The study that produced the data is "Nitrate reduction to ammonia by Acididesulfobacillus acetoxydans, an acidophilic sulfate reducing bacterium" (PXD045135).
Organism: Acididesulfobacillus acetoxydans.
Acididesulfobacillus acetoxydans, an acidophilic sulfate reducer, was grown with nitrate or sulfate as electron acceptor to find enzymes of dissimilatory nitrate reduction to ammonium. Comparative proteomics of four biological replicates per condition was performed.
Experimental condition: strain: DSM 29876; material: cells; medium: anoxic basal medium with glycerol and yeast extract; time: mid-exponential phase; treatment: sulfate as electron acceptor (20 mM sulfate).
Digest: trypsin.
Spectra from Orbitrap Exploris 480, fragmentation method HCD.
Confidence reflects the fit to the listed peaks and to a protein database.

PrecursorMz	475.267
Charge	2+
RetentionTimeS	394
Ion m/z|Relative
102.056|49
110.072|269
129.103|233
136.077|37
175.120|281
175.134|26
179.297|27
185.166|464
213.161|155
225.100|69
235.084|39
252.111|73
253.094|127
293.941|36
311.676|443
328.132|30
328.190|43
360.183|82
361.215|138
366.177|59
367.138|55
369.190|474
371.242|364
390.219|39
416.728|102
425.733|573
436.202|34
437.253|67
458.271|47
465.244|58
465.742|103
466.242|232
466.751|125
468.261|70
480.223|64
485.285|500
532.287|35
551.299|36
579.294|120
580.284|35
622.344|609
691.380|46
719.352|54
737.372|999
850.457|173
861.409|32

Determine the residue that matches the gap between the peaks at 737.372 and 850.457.
Gap 113.085: leucine or isoleucine (L/I), residue mass 113.084.

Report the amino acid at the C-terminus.
The residue is arginine (R).

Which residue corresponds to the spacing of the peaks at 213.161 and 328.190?
gap=115.029; residue=aspartate (D); residue mass=115.027

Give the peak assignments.
y1 +R 175.120; y3 +PV 371.242; y4 +N 485.285; y5 +H 622.344; y5^2 311.676; y6 +D 737.372; y6^2 369.190; y7 +L 850.457; y7^2 425.733; b2 +VL 213.161; b3 +D 328.190; b4 +H 465.244; b5 +N 579.294; y4-17 468.261; y6-18^2 360.183; y7-18^2 416.728; a2 185.166; a4 437.253; a5 551.299; p-17^2 466.751; internal-DH-28 225.100; internal-HN 252.111; internal-DH 253.094; internal-LDH 366.177; internal-DHN 367.138; internal-LDHN 480.223; immonium H 110.072

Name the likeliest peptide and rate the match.
VLDHNPVR (very strong)

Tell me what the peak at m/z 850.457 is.
The m/z 850.457 peak is y7, meaning the last 7 residues (LDHNPVR), charge 1+.

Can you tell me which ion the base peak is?
m/z 737.372 is y6: the last 6 residues (DHNPVR), charge 1+.

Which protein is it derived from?
DUF1847 domain-containing protein (DEACI_2565, A0A8S0WPG0), residues 196 to 203.